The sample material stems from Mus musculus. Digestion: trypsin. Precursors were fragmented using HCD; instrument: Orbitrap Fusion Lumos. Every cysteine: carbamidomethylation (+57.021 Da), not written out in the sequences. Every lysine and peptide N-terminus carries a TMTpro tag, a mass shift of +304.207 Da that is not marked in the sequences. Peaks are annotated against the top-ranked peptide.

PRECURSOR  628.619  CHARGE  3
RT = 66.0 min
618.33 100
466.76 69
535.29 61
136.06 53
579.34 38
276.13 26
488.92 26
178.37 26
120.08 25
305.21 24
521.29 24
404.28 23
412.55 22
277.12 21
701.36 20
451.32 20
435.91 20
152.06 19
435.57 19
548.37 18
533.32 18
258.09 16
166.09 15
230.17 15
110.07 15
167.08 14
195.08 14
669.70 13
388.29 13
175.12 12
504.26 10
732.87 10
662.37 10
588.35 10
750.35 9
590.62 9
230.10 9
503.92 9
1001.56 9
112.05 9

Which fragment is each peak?
618.33: b9-H3PO4^2+ | 466.76: b6^2+ | 535.29: b7^2+ | 276.13: y2-H2O | 120.08: Imm-F | 305.21: cleaved tag | 404.28: b1 | 277.12: y2-NH3 | 533.32: b2 | 166.09: y1 | 110.07: Imm-H | 662.37: b3

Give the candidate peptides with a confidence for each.
1. VEEGGRHPS[Phospho]PCQF (prob. 0.99)

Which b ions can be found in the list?
b1, b2, b3, b6 and b7.

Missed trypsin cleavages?
The chain stayed uncut after R6, which makes 1.